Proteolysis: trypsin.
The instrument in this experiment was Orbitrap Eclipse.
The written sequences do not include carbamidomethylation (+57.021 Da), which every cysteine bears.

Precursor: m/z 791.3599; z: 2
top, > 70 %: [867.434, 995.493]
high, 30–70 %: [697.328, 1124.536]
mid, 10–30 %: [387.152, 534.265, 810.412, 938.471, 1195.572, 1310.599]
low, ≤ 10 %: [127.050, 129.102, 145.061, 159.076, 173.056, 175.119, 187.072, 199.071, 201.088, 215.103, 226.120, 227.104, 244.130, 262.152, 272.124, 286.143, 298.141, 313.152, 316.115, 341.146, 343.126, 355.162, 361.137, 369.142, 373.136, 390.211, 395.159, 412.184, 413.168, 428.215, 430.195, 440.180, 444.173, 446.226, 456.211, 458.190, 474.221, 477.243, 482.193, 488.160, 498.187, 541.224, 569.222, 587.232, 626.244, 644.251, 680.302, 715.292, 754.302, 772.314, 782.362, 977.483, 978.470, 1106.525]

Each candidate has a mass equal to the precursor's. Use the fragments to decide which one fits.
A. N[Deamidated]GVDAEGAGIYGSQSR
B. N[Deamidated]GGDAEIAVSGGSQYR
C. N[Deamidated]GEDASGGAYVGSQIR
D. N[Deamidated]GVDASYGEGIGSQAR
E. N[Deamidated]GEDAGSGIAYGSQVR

The answer is A. b and y ions with a match: 21 for A, 2 for B, 3 for C, 8 for D and 3 for E.

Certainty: very strong, 99%
Peak labels: 145.061: a2; 159.076: internal-DA-CO; 173.056: b2; 175.119: y1; 187.072: internal-DA; 201.088: internal-AE; 215.103: internal-VD; 244.130: a3; 262.152: y2; 272.124: b3; 286.143: internal-VDA; 316.115: internal-DAE; 369.142: b4-H2O; 373.136: internal-DAEG; 387.152: b4; 390.211: y3; 430.195: a5; 440.180: b5-H2O; 458.190: b5; 477.243: y4; 534.265: y5; 569.222: b6-H2O; 587.232: b6; 626.244: b7-H2O; 644.251: b7; 680.302: y6-NH3; 697.328: y6; 715.292: b8; 754.302: b9-H2O; 772.314: b9; 782.362: prec-H2O²⁺; 810.412: y7; 867.434: y8; 938.471: y9; 977.483: y10-H2O; 978.470: y10-NH3; 995.493: y10; 1106.525: y11-H2O; 1124.536: y11; 1195.572: y12; 1310.599: y13